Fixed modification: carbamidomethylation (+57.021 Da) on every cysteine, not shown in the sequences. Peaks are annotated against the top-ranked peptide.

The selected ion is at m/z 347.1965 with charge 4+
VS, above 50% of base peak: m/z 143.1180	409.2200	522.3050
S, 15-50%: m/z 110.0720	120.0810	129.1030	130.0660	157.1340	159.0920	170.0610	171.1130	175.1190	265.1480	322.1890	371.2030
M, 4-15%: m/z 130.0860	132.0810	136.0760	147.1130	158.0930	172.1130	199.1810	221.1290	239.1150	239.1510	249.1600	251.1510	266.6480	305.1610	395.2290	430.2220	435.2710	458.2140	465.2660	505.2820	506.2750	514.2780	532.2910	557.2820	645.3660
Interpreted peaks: 110.0720 is immonium H; 120.0810 is b2-17^2+; 129.1030 is y1-18; 130.0860 is y1-17; 147.1130 is y1; 159.0920 is immonium W; 239.1510 is b2-17; 266.6480 is y4^2+; 371.2030 is b3; 395.2290 is y3; 435.2710 is int ALLH; 458.2140 is int RDW; 514.2780 is y4-18; 532.2910 is y4; 557.2820 is b4; 645.3660 is y5
Assignment: VRDWALLHTFK
Probability correct: 0.99
Modified residues: none
Formula: C66H100N18O15
Intensity explained: 28%
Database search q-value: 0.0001
Organism: Neurospora crassa
Order not shown by the fragments: V1-D3, A5-L6, T9-F10

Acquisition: Organism of origin: Neurospora crassa. The sample: strain: FGSC 2489; genotype: wild type; medium: Vogel's salts, pre-grown on 2% sucrose; treatment: cellobiose; dose: 0.5%; time: 2 minute. Proteins were digested with trypsin. The spectra were recorded on Q Exactive.